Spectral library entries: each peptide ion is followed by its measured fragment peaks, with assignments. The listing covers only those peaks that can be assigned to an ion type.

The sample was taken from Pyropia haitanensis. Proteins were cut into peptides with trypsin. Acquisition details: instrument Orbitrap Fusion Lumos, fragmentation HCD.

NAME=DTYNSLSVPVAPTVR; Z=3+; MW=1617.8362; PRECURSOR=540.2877
# Product m/z,intensity,annotation
136.076,160,imm. Y
169.134,302,internal-VP-CO
175.119,91,y1
189.088,66,a2
197.129,172,internal-VP
202.083,48,internal-NS
217.085,45,b2
236.647,59,y4++
268.166,94,internal-PVA
362.139,62,b3-H2O
370.228,376,y7++
455.264,60,y4-NH3
472.292,459,y4
494.190,46,b4
526.292,51,y5-NH3
543.328,616,y5
563.212,58,b5-H2O
581.225,101,b5
642.400,279,y6
676.300,44,b6-H2O
739.451,1000,y7
763.345,82,b7-H2O
764.318,47,b7-NH3
925.549,58,y9
//
Chance of being right: 0.99

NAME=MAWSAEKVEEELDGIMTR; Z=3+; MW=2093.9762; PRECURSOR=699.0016
# Product m/z,intensity,annotation
159.090,974,imm. W
175.089,465,a2
175.119,429,y1
203.083,279,b2
407.208,360,y3
577.313,1000,y5
692.342,972,y6
710.354,195,y12++
805.426,499,y7
810.411,341,y14++
853.930,433,y15++
903.452,167,b8
934.456,474,y8
946.949,415,y16++
1063.507,382,y9
1161.516,141,b10
1192.547,904,y10
1291.610,606,y11
//
Chance of being right: 0.99

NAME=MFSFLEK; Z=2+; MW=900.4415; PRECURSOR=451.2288
# Product m/z,intensity,annotation
104.052,598,imm. M
120.080,297,imm. F
129.101,102,y1-H2O
130.085,129,y1-NH3
147.112,260,y1
207.111,159,internal-FS-CO
233.166,117,internal-FL-CO
235.107,367,internal-FS
243.132,141,internal-LE
251.122,1000,a2
258.145,394,y2-H2O
261.159,132,internal-FL
276.156,322,y2
348.195,226,internal-SFL
389.244,277,y3
536.303,209,y4
623.343,695,y5
770.407,400,y6
//
Chance of being right: 0.99

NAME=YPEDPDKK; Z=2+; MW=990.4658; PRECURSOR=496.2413
# Product m/z,intensity,annotation
129.101,196,y1-H2O
130.085,62,y1-NH3
136.074,612,imm. Y
147.112,152,y1
199.106,67,internal-PE-CO
213.086,48,internal-DP
227.101,99,internal-PE
233.128,151,a2
257.196,51,y2-H2O
258.184,15,y2-NH3
261.122,101,b2
275.207,454,y2
328.114,38,internal-DPD
341.182,170,internal-PDK
342.129,261,internal-PED
357.179,15,y6-H2O++
390.165,32,b3
405.703,114,y7-H2O++
414.709,1000,y7++
439.179,13,internal-PEDP
456.210,56,internal-DPDK
469.276,70,y4-H2O
487.287,583,y4
487.730,45,parent-NH3++
505.195,190,b4
554.210,250,internal-PEDPD
584.304,26,y5-H2O
585.283,23,y5-NH3
602.315,168,y5
682.307,101,internal-PEDPDK
713.345,80,y6-H2O
717.275,172,b6
731.359,330,y6
810.391,36,y7-H2O
828.412,516,y7
845.366,33,b7
//
Chance of being right: 0.99